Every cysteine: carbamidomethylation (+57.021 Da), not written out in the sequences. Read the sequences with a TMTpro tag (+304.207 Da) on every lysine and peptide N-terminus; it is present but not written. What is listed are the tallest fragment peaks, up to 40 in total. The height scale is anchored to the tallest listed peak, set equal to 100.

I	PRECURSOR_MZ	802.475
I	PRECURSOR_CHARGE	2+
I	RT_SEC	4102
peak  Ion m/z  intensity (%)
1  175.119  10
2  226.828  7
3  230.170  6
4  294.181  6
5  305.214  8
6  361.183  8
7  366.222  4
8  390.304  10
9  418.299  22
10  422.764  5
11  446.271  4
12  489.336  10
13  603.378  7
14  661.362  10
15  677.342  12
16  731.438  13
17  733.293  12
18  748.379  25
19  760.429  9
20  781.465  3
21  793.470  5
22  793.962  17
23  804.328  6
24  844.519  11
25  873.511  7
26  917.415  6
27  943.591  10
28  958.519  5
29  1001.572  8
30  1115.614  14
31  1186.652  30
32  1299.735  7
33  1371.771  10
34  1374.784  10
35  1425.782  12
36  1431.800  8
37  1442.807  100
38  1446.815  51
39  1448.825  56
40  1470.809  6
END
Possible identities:
* LANQLVSQTGLR | 0.99
PTMs: only the fixed ones
Formula: C63[13C]7H123N19[15N]2O21
Explained intensity: 36%
Bonds covered: 8 of 11
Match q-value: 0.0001
Neutral mass: 1602.935 Da
Annotated peaks: y1+ (175.119) | intact tag (305.214) | a1+ (390.304) | b1+ (418.299) | y4+ (446.271) | b2+ (489.336) | b3+ (603.378) | y6+ (661.362) | b4+ (731.438) | y7+ (760.429) | precursor-H2O++ (793.470) | precursor-NH3++ (793.962) | b5+ (844.519) | y8+ (873.511) | b6+ (943.591) | y9+ (1001.572) | y10+ (1115.614) | y11+ (1186.652)
Another precursor seems to contribute: EQDAPITADQLLAPCDGER, 3+, precursor 801.73. Ions: y3+ (361.183) | b3+ (677.342) | y6+ (733.293) | b4+ (748.379) | y7+ (804.328) | y8+ (917.415) | b6+ (958.519)

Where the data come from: For digestion, trypsin was used. MS instrument: Orbitrap Fusion Lumos.